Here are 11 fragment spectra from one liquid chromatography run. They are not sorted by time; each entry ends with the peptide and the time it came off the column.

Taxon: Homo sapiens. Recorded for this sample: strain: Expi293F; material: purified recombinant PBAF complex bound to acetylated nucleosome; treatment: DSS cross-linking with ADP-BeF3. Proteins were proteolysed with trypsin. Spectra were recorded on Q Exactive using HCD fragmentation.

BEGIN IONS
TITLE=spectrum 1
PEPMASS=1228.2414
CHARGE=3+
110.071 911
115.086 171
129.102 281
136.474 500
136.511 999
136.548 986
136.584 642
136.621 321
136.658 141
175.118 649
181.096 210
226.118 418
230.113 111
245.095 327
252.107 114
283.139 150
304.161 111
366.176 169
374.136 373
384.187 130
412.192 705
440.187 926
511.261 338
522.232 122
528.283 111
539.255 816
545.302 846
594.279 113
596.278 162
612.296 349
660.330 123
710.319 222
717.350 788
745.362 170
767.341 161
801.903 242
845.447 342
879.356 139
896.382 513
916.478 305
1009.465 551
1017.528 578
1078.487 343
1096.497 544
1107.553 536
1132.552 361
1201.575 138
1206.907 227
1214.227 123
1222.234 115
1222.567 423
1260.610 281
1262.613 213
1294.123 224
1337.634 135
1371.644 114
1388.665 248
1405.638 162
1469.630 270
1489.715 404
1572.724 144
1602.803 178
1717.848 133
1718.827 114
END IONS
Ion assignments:
y1 +R: 175.118
y2 +E: 304.161
y4 +QL: 545.302
y5 +D: 660.330
y6 +G: 717.350
y7 +K: 845.447
y8 +A: 916.478
y9 +T: 1017.528
y10 +D: 1132.552
y11 +Q: 1260.610
y12 +Q: 1388.665
y13 +T: 1489.715
y13²⁺: 745.362
y14 +I: 1602.803
y14²⁺: 801.903
y15 +D: 1717.848
y20²⁺: 1107.553
y23²⁺ +PM[+15.9949]E: 1294.123
y24²⁺ +S: 1337.634
y29²⁺: 1572.724
b4: 440.187
b5 +V: 539.255
b6 +G: 596.278
b7 +N: 710.319
b8 +G: 767.341
b9 +E: 896.382
b10 +I: 1009.465
b11 +S: 1096.497
b14 +PM[+15.9949]E: 1469.630
y12-NH3: 1371.644
b5-NH3: 522.232
b9-NH3: 879.356
b11-H2O: 1078.487
a4: 412.192
a5: 511.261
precursor-CH4SO³⁺: 1206.907
precursor-H2O³⁺: 1222.234
precursor-NH3³⁺: 1222.567
int. PQ: 226.118
int. TQ: 230.113
int. PM[+15.9949]: 245.095
int. NH: 252.107
int. PQG: 283.139
int. PM[+15.9949]E: 374.136
int. PQGT: 384.187
int. PQGTLD: 612.296
imm(H): 110.071
Best candidate: TSNHVGNGEISPM[+15.9949]EPQGTLDITQQDTAKGDQLER 99%
Elution time: 47.8 minutes

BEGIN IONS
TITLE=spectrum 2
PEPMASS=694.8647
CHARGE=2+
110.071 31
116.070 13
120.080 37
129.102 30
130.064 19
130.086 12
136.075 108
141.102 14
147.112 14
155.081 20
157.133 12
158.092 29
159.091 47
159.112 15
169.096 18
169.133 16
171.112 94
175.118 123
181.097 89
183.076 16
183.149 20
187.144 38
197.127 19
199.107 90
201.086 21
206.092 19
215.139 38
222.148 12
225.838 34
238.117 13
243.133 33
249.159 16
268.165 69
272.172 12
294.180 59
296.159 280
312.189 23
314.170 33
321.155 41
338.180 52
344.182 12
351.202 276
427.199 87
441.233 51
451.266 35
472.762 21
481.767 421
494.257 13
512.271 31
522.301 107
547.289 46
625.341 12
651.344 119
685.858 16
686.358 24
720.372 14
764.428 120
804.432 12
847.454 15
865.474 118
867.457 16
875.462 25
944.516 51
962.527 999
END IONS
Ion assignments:
y1 +R: 175.118
y2 +Y: 338.180
y3 +L: 451.266
y4 +A: 522.301
y5 +E: 651.344
y6 +L: 764.428
y7 +T: 865.474
y8 +P: 962.527
y8²⁺: 481.767
y9²⁺ +M: 547.289
b2 +[-17.0265]-QA: 183.076
b3 +L: 296.159
b4 +M: 427.199
y1-NH3: 158.092
y2-NH3: 321.155
y8-H2O: 944.516
y8-H2O²⁺: 472.762
b7-H2O: 720.372
a2: 155.081
a3: 268.165
precursor-H2O²⁺: 685.858
int. PT-CO: 171.112
int. PT-H2O: 181.097
int. TL-CO: 187.144
int. TL-H2O: 197.127
int. PT: 199.107
int. EA: 201.086
int. TL: 215.139
int. LE: 243.133
int. PTL-H2O: 294.180
int. PTL: 312.189
int. LEA: 314.170
int. TLE: 344.182
int. PTLE: 441.233
int. PTLEA: 512.271
imm(Y): 136.075
precursor-H2O²⁺ 13C: 686.358
Best candidate: [-17.0265]-QALMPTLEALYR 99%
Elution time: 120.2 minutes

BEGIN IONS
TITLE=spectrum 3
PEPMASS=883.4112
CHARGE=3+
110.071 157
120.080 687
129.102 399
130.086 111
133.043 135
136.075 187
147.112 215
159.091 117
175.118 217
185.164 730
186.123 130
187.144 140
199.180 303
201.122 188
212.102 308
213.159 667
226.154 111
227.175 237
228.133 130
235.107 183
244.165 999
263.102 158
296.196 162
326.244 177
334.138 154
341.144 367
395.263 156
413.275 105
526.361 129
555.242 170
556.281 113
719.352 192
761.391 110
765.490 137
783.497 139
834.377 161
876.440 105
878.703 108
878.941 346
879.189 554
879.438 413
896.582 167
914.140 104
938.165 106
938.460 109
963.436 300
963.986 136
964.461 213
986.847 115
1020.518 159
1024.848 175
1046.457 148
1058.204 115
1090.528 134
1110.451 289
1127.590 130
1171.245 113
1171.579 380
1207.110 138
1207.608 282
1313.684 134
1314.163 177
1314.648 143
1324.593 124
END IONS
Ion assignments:
y1 +R: 175.118
y4 +FAY: 556.281
y5 +Y: 719.352
y6 +D: 834.377
y7 +E: 963.436
y8 +M[+15.9949]: 1110.451
y10 +TI: 1324.593
b2 +VL: 213.159
b3 +L: 326.244
b6 +FC[+57.0215]Q: 761.391
y8-CH4SO: 1046.457
a2: 185.164
imm(F): 120.080
imm(C(cam)): 133.043
imm(Y): 136.075
Best candidate: VLLFC[+57.0215]QMTSLMTIM[+15.9949]EDYFAYR 99%
Elution time: 125.8 minutes

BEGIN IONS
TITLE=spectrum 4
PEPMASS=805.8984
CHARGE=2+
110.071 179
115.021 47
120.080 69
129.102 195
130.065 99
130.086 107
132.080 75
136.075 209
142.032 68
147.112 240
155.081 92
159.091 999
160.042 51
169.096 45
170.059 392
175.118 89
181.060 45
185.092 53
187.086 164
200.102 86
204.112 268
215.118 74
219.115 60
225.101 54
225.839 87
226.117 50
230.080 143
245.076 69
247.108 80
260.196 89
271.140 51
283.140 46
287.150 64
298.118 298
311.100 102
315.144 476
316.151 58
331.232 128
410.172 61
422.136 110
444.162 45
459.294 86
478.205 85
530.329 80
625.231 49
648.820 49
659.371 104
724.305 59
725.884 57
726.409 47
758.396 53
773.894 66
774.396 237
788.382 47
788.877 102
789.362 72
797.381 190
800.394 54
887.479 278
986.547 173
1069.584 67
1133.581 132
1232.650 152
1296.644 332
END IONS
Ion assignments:
y1 +K: 147.112
y2 +L: 260.196
y3 +A: 331.232
y4 +Q: 459.294
y5 +A: 530.329
y6 +E: 659.371
y7 +D: 774.396
y8 +L: 887.479
y9 +V: 986.547
y10 +M[+15.9949]: 1133.581
y11 +Y: 1296.644
y11²⁺: 648.820
b2 +WQ: 315.144
b3 +Y: 478.205
b5 +M[+15.9949]V: 724.305
y1-H2O: 129.102
y1-NH3: 130.086
y10-CH4SO: 1069.584
y11-CH4SO: 1232.650
b2-NH3: 298.118
a2: 287.150
precursor-CH4SO²⁺: 773.894
precursor-NH3²⁺: 797.381
int. AQ: 200.102
int. M[+15.9949]V-CO: 219.115
int. DE: 245.076
int. M[+15.9949]V: 247.108
int. AQA: 271.140
int. YM[+15.9949]V: 410.172
imm(Y): 136.075
imm(W): 159.091
Best candidate: WQYM[+15.9949]VLDEAQALK 90%
Elution time: 71.6 minutes

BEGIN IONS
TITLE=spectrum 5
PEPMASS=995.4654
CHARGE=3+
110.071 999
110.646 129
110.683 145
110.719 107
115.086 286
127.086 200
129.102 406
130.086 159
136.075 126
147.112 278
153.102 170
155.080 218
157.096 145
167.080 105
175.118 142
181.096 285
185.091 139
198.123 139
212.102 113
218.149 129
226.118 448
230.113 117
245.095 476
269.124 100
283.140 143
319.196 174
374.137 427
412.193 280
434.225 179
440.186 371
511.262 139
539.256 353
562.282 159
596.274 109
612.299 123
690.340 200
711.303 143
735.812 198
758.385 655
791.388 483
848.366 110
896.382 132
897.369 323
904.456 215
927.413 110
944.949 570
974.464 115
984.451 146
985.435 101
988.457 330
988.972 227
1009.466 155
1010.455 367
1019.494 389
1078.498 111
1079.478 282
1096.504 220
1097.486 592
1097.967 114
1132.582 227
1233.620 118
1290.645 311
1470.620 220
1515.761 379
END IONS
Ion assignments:
y1 +K: 147.112
y2 +A: 218.149
y3 +T: 319.196
y4 +D: 434.225
y5 +Q: 562.282
y6 +Q: 690.340
y7 +T: 791.388
y9 +DI: 1019.494
y10 +L: 1132.582
y11 +T: 1233.620
y12 +G: 1290.645
y14 +PQ: 1515.761
y14²⁺: 758.385
y17²⁺ +PM[+15.9949]E: 944.949
y18²⁺ +S: 988.457
b4: 440.186
b5 +V: 539.256
b6 +G: 596.274
b9 +NGE: 896.382
b10 +I: 1009.466
b11 +S: 1096.504
y1-H2O: 129.102
y1-NH3: 130.086
b11-H2O: 1078.498
b11-NH3: 1079.478
a4: 412.193
a5: 511.262
int. VG: 157.096
int. SP-H2O: 167.080
int. SP: 185.091
int. PQ-CO: 198.123
int. TQ-H2O: 212.102
int. PQ: 226.118
int. TQ: 230.113
int. PM[+15.9949]: 245.095
int. PQG: 283.140
int. PM[+15.9949]E: 374.137
int. PQGTLD: 612.299
imm(H): 110.071
Best candidate: TSNHVGNGEISPM[+15.9949]EPQGTLDITQQDTAK 99%
Elution time: 53.5 minutes

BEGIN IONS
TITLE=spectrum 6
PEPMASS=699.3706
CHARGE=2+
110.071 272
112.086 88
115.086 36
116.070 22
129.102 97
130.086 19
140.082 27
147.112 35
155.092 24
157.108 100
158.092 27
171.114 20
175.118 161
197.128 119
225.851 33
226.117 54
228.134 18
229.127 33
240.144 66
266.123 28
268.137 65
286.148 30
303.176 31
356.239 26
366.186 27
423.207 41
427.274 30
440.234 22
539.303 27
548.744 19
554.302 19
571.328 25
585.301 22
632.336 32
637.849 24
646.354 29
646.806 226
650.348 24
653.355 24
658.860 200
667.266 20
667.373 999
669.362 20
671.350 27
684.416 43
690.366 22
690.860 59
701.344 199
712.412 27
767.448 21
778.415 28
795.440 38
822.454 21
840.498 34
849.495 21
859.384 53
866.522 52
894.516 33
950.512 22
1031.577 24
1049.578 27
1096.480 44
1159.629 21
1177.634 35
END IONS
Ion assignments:
y1 +R: 175.118
y2 +Q: 303.176
y3 +H: 440.234
y4 +V: 539.303
b6: 712.412
y1-H2O: 157.108
y1-NH3: 158.092
y2-NH3: 286.148
y3-NH3: 423.207
y7-CH4SO: 822.454
y8-CH4SO: 950.512
y9-CH4SO: 1049.578
y10-CH4SO: 1177.634
b2-NH3: 268.137
b7-CH4SO: 795.440
b8-CH4SO: 894.516
b9-CH4SO: 1031.577
b10-CH4SO: 1159.629
a3: 356.239
a6: 684.416
precursor-CH4SO²⁺: 667.373
precursor-H2O²⁺: 690.366
precursor-NH3²⁺: 690.860
imm(H): 110.071
imm(R-NH3): 112.086
Best candidate: RQVQSLM[+15.9949]VHQR 99%
Elution time: 14.0 minutes

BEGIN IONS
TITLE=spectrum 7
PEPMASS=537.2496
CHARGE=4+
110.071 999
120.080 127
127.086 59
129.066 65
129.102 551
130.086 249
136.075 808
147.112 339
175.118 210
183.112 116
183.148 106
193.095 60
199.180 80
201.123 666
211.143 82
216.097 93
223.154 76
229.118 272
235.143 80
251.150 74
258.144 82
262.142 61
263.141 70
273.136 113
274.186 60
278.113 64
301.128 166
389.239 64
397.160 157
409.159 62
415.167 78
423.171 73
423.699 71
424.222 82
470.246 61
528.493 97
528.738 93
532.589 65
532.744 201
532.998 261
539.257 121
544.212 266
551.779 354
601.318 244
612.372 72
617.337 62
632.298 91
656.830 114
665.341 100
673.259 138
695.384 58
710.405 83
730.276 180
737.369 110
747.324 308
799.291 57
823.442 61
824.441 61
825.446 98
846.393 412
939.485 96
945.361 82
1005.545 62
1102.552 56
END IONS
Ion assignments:
y1 +K: 147.112
y3 +LE: 389.239
y7: 825.446
y8 +N: 939.485
y8²⁺: 470.246
y9 +Y: 1102.552
y9²⁺: 551.779
y10²⁺ +V: 601.318
y11²⁺ +Q: 665.341
y13²⁺ +GS: 737.369
b2 +HY: 301.128
b3 +N: 415.167
b4 +E: 544.212
b5 +E: 673.259
b6 +G: 730.276
b7²⁺ +S: 409.159
b8 +Q: 945.361
y1-H2O: 129.102
y1-NH3: 130.086
y2-H2O: 258.144
y11-NH3²⁺: 656.830
b3-H2O: 397.160
b7-H2O: 799.291
a2: 273.136
precursor-H2O⁴⁺: 532.744
precursor-NH3⁴⁺: 532.998
int. SQ: 216.097
int. HI-CO: 223.154
int. VY-CO: 235.143
int. HI: 251.150
int. VY: 263.141
int. YN: 278.113
imm(H): 110.071
imm(Y): 136.075
Best candidate: HYNEEGSQVYNDAHILEK 99%
Elution time: 35.3 minutes

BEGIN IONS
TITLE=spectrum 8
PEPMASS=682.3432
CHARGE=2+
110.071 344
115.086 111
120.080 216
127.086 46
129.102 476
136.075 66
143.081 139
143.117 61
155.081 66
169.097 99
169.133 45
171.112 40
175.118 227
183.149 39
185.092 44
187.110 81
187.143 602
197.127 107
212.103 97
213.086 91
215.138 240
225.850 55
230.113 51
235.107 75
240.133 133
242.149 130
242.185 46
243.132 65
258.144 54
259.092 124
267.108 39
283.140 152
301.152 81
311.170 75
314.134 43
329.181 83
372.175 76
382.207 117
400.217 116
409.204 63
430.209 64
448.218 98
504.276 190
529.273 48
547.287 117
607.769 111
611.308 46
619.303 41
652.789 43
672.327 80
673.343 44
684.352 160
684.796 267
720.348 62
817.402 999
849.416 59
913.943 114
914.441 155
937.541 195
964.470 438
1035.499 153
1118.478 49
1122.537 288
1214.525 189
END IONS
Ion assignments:
y1 +R: 175.118
y4 +SLE: 504.276
y5 +D: 619.303
y6 +T: 720.348
y7 +P: 817.402
y7²⁺: 409.204
y8 +F: 964.470
y9 +A: 1035.499
y10 +S: 1122.537
y11²⁺ +V: 611.308
b2 +AA: 143.081
b3 +V: 242.149
b4 +S: 329.181
b5 +A: 400.217
b6 +F: 547.287
b4-H2O: 311.170
b5-H2O: 382.207
b6-H2O: 529.273
a2: 115.086
precursor-H2O²⁺: 673.343
int. AV-CO: 143.117
int. AV: 171.112
int. LE-CO: 215.138
int. AVS-H2O: 240.133
int. LE: 243.132
int. AVS: 258.144
int. PTD: 314.134
imm(F): 120.080
Best candidate: AAVSAFPTDSLER 99%
Elution time: 53.4 minutes

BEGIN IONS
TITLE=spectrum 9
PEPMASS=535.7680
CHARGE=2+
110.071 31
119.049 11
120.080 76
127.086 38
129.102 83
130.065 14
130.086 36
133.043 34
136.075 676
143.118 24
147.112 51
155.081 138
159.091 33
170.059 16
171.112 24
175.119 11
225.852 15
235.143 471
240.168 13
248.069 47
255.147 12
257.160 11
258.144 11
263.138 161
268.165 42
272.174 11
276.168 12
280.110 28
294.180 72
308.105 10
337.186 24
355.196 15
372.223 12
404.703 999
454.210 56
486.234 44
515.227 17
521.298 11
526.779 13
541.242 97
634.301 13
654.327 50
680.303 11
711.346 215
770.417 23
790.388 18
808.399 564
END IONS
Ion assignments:
y1 +K: 147.112
y2 +F: 294.180
y3 +C[+57.0215]: 454.210
y4 +S: 541.242
y5 +L: 654.327
y6 +G: 711.346
y7 +P: 808.399
y7²⁺: 404.703
y8²⁺ +Y: 486.234
b2 +VY: 263.138
y1-H2O: 129.102
y1-NH3: 130.086
y2-H2O: 276.168
y7-H2O: 790.388
a2: 235.143
int. PG-CO: 127.086
int. GL-CO: 143.118
int. PG: 155.081
int. GL: 171.112
int. SC[+57.0215]: 248.069
int. GLS: 258.144
int. PGL: 268.165
int. C[+57.0215]F-CO: 280.110
int. C[+57.0215]F: 308.105
int. PGLS: 355.196
int. PGLSC[+57.0215]: 515.227
imm(F): 120.080
imm(C(cam)): 133.043
imm(Y): 136.075
Best candidate: VYPGLSC[+57.0215]FK 99%
Elution time: 47.6 minutes

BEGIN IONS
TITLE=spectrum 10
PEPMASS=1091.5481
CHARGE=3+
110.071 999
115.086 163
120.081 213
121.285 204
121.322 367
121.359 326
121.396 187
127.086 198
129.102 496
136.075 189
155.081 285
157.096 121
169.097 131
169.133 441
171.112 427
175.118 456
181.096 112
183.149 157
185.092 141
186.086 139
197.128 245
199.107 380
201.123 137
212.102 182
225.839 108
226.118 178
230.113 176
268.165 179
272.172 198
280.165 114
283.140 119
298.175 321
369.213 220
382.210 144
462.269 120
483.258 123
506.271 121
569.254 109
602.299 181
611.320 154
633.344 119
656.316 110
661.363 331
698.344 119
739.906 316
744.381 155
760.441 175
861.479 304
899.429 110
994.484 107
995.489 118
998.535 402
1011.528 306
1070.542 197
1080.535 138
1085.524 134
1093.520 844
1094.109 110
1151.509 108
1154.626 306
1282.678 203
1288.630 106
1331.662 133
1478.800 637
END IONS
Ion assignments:
y1 +R: 175.118
y4 +TVS: 462.269
y6 +AQ: 661.363
y7 +V: 760.441
y8 +T: 861.479
y9 +H: 998.535
y11 +GV: 1154.626
y12 +Q: 1282.678
y14 +PV: 1478.800
y14²⁺: 739.906
y20²⁺: 1080.535
y25²⁺: 1331.662
b2 +TP: 199.107
b3 +V: 298.175
b4 +A: 369.213
b5 +N: 483.258
b6 +Q: 611.320
b7 +S: 698.344
b9 +SN: 899.429
b2-H2O: 181.096
b3-H2O: 280.165
b10-H2O: 994.484
b10-NH3: 995.489
a2: 171.112
int. GV-CO: 129.102
int. GV: 157.096
int. PV-CO: 169.133
int. AN: 186.086
int. PV: 197.128
int. TV: 201.123
int. TQ-H2O: 212.102
int. TQ: 230.113
int. PVA: 268.165
int. PVAN: 382.210
imm(H): 110.071
imm(F): 120.081
Best candidate: TPVANQSSNLTATQM[+15.9949]SFPVQGVHTVAQTVSR 99%
Elution time: 64.4 minutes

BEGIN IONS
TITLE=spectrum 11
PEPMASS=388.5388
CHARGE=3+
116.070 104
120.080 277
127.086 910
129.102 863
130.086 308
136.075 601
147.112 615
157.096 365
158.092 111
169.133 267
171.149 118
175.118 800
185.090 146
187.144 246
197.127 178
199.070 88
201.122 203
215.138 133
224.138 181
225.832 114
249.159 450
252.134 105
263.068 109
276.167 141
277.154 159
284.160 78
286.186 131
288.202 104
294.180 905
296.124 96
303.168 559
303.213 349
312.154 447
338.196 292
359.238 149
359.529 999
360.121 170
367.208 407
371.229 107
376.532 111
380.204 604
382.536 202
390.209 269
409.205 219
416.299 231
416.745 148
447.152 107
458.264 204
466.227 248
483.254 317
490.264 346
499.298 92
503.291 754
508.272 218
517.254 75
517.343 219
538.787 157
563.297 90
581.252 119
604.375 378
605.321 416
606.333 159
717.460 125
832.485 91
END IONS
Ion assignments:
y1 +R: 175.118
y2 +K: 303.213
y3 +I: 416.299
y4 +T: 517.343
y5 +S: 604.375
y6 +L: 717.460
y6²⁺: 359.238
y7 +D: 832.485
y7²⁺: 416.745
y8²⁺ +M[+15.9949]: 490.264
y9²⁺ +P: 538.787
y9³⁺: 359.529
b2 +SP: 185.090
b4 +M[+15.9949]D: 447.152
y1-NH3: 158.092
y2-NH3: 286.186
y5-NH3²⁺: 294.180
y8-CH4SO²⁺: 458.264
a2: 157.096
precursor-CH4SO³⁺: 367.208
precursor-H2O³⁺: 382.536
int. PM[+15.9949]D: 360.121
Best candidate: SPM[+15.9949]DLSTIKR 99%
Elution time: 22.5 minutes